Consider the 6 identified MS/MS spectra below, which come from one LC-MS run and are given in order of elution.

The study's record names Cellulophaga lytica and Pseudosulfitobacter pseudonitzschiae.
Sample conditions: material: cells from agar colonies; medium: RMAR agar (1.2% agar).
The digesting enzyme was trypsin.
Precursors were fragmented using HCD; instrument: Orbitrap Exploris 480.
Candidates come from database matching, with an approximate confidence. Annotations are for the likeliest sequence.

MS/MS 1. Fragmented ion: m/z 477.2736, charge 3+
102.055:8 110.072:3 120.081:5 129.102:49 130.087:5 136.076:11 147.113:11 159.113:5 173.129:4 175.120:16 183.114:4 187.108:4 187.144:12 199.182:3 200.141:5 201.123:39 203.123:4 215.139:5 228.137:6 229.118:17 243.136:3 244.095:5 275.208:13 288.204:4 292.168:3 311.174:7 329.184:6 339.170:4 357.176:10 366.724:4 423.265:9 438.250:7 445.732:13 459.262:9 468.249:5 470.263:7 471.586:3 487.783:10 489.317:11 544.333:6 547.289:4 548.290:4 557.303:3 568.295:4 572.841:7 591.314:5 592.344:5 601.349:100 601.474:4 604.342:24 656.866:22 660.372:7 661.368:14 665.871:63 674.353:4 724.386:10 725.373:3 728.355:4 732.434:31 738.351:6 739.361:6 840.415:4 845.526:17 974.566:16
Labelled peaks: y1 +R = 175.120 | y4 +SVK = 489.317 | y5 +D = 604.342 | y6 +K = 732.434 | y6 2+ = 366.724 | y7 +I = 845.526 | y7 2+ = 423.265 | y8 +E = 974.566 | y8 2+ = 487.783 | y9 2+ +I = 544.333 | y10 2+ +G = 572.841 | y11 2+ +G = 601.349 | y12 2+ +E = 665.871 | b2 +VE = 229.118 | y11-H2O 2+ = 592.344 | y12-H2O 2+ = 656.866 | a2 = 201.123 | internal-SV-CO = 159.113 | internal-SV = 187.108 | internal-IE-CO = 215.139 | internal-GGI = 228.137 | internal-IE = 243.136 | internal-EGG = 244.095 | internal-EGGI = 357.176 | Imm-E = 102.055
Interpretation: VEGGIEIKDSVKR
Probability correct: 99%
Modifications: none
Chemical formula: C61H108N18O21
Error: +3.7 ppm
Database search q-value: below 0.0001
Source protein: 3-methyl-2-oxobutanoate hydroxymethyltransferase (panB, F0RAC9)
Location: 122-134

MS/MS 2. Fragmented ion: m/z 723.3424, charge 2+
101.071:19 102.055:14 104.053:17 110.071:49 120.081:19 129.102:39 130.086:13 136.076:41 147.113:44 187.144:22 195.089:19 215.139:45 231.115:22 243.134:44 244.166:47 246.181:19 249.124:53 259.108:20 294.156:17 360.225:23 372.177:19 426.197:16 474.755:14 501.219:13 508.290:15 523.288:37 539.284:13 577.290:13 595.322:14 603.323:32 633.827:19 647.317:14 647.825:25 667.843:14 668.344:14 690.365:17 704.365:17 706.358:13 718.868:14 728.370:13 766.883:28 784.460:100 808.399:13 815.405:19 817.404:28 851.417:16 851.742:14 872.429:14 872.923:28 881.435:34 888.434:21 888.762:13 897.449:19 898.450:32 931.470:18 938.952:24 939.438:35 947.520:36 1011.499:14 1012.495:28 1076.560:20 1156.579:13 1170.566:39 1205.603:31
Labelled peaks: y1 +K = 147.113 | y2 +V = 246.181 | y3 +N = 360.225 | y4 +Y = 523.288 | y7 +C[+71.0371]SI = 897.449 | y8 +N = 1011.499 | y1-H2O = 129.102 | y1-NH3 = 130.086 | b2-H2O = 259.108 | a1 = 102.055 | a2 = 249.124 | Imm-F = 120.081 | Imm-Y = 136.076
Interpretation: EFGTNC[+71.0371]SIYNVK
Probability correct: 90%
Source protein: Galactokinase (Celly_2359, F0RGX3)
Location: 362-373

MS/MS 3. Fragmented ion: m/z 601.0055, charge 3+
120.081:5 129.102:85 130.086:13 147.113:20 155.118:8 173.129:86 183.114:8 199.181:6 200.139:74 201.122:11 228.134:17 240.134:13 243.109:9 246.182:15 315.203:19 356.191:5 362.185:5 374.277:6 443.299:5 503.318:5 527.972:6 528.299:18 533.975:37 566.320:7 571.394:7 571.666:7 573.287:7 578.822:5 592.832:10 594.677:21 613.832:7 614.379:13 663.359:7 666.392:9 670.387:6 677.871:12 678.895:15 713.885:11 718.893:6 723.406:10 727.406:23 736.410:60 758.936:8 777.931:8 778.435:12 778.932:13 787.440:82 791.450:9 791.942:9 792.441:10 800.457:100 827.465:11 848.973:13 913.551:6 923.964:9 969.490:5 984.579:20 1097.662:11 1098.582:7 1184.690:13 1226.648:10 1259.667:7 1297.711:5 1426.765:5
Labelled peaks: y1 +K = 147.113 | y3 +PA = 315.203 | y4 +K = 443.299 | y5 +K = 571.394 | y8 +NLD = 913.551 | y9 +A = 984.579 | y10 +I = 1097.662 | y11 +S = 1184.690 | y12 2+ +F = 666.392 | y13 2+ +N = 723.406 | y14 2+ +A = 758.936 | y15 2+ +G = 787.440 | b2 +NI = 228.134 | b4 +GA = 356.191 | b15 2+ = 792.441 | y1-H2O = 129.102 | y1-NH3 = 130.086 | y2-NH3 = 201.122 | y15-H2O 2+ = 778.435 | y15-NH3 2+ = 778.932 | a2 = 200.139 | internal-GAN = 243.109 | Imm-F = 120.081
Interpretation: NIGANFSIANLDKKPAK
Probability correct: 98%
Modifications: none
Chemical formula: C80H133N23O24
Error: +2.9 ppm
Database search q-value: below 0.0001
Source protein: DNA topoisomerase 1 (topA, F0RCB6)
Location: 226-242

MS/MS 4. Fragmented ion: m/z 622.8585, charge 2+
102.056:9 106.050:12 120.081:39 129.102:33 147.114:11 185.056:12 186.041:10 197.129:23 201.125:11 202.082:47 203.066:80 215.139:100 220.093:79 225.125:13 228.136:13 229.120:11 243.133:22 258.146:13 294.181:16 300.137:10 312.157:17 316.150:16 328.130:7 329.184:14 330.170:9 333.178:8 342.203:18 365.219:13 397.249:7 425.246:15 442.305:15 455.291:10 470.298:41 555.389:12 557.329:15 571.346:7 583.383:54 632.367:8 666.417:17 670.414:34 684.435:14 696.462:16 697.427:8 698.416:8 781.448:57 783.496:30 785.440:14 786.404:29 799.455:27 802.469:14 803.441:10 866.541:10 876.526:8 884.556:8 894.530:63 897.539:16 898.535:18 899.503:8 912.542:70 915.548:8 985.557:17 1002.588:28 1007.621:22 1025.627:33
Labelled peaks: y1 +S = 106.050 | y2 +N = 220.093 | y3 +L = 333.178 | y7 = 802.469 | y8 +L = 915.548 | y9 +S = 1002.588 | b2 +EL = 243.133 | b3 +S = 330.170 | b5 +LK = 571.346 | b6 +I = 684.435 | b7 +D = 799.455 | b8 +L = 912.542 | b9 +L = 1025.627 | y2-H2O = 202.082 | y2-NH3 = 203.066 | y3-NH3 = 316.150 | y7-NH3 = 785.440 | y8-H2O = 897.539 | y8-NH3 = 898.535 | y9-NH3 = 985.557 | b2-H2O = 225.125 | b3-H2O = 312.157 | b4-H2O = 425.246 | b6-H2O = 666.417 | b7-H2O = 781.448 | b8-H2O = 894.530 | b9-H2O = 1007.621 | a1 = 102.056 | a2 = 215.139 | internal-LS = 201.125 | internal-LN = 228.136 | internal-ID = 229.120 | internal-IDL = 342.203 | internal-LSLK = 442.305 | internal-IDLL = 455.291 | internal-LKID = 470.298
Interpretation: ELSLKIDLLNS
Probability correct: 99%
Modifications: none
Chemical formula: C55H97N13O19
Error: +0.1 ppm
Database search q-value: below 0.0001
Source protein: Redoxin domain protein (Celly_2267, F0RG96)
Location: 628-638

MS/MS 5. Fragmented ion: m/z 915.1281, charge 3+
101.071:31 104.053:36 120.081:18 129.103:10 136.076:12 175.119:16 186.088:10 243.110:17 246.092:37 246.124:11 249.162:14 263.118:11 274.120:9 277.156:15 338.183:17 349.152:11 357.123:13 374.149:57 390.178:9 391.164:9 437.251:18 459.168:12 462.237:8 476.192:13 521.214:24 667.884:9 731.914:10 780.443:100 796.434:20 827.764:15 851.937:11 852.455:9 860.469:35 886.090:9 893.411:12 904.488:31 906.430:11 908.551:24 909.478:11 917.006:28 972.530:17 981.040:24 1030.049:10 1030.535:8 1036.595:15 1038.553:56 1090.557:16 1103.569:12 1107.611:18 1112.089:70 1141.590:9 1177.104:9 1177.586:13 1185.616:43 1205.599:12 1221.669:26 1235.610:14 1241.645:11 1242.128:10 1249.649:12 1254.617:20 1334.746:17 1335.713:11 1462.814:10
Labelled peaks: y1 +R = 175.119 | y2 +Y = 338.183 | y3 +V = 437.251 | y6 +PFV = 780.443 | y8 +QK = 1036.595 | y10 +NA = 1221.669 | y11 +L = 1334.746 | y11 2+ = 667.884 | y12 +Q = 1462.814 | y12 2+ = 731.914 | y13 2+ +E = 796.434 | y14 2+ +Q = 860.469 | y15 2+ +L = 917.006 | y16 2+ +Q = 981.040 | y17 2+ +D = 1038.553 | y18 2+ +F = 1112.089 | y19 2+ +F = 1185.616 | y20 2+ +Q = 1249.649 | b2 +MN = 246.092 | b3 +Q = 374.149 | b4 +F = 521.214 | y16-NH3 2+ = 972.530 | y18-NH3 2+ = 1103.569 | y19-NH3 2+ = 1177.104 | b3-NH3 = 357.123 | internal-NA = 186.088 | internal-NQ = 243.110 | internal-NQF = 390.178 | internal-FDQ = 391.164 | Imm-Q = 101.071 | Imm-M = 104.053 | Imm-F = 120.081 | Imm-Y = 136.076
Interpretation: MNQFFDQLQEQLNAQKPFVVYR
Probability correct: 99%
Modifications: none
Chemical formula: C125H187N33O35S
Error: +1.3 ppm
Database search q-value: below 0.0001
Source protein: Chorismate binding domain-containing protein (Celly_2685, F0RAD9)
Location: 1-22

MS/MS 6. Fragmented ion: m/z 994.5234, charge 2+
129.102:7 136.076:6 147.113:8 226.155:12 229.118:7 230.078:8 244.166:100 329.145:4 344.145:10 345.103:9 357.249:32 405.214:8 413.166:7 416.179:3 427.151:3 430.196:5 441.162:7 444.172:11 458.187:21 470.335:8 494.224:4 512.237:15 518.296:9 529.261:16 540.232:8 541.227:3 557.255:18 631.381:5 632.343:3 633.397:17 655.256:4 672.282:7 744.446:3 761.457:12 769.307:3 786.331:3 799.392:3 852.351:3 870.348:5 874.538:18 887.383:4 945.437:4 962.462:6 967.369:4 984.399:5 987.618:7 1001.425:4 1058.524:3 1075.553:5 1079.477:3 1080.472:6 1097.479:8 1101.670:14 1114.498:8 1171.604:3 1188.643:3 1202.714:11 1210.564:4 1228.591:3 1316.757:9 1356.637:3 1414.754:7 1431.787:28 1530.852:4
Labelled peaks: y1 +K = 147.113 | y2 +P = 244.166 | y3 +I = 357.249 | y4 +I = 470.335 | y5 +Y = 633.397 | y6 +Q = 761.457 | y7 +L = 874.538 | y8 +I = 987.618 | y9 +N = 1101.670 | y10 +T = 1202.714 | y11 +N = 1316.757 | y12 +D = 1431.787 | y13 +V = 1530.852 | b2 +LD = 229.118 | b3 +D = 344.145 | b4 +N = 458.187 | b5 +V = 557.255 | b6 +D = 672.282 | b7 +N = 786.331 | b8 +T = 887.383 | b9 +N = 1001.425 | b10 +I = 1114.498 | y1-H2O = 129.102 | y2-H2O = 226.155 | y12-NH3 = 1414.754 | b4-NH3 = 441.162 | b5-NH3 = 540.232 | b6-NH3 = 655.256 | b7-NH3 = 769.307 | b8-NH3 = 870.348 | b9-NH3 = 984.399 | b10-NH3 = 1097.479 | b11-NH3 = 1210.564 | a4 = 430.196 | a5 = 529.261 | internal-DN = 230.078 | internal-DNV = 329.145 | internal-DDN = 345.103 | internal-LQY = 405.214 | internal-DDNV = 444.172 | internal-ILQY = 518.296 | Imm-Y = 136.076
Interpretation: LDDNVDNTNILQYIIPK
Probability correct: 99%
Modifications: none
Chemical formula: C88H142N22O30
Error: +3.0 ppm
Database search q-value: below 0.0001
Source protein: ATP-dependent Clp protease ATP-binding subunit ClpX (clpX, F0RD58)
Location: 270-286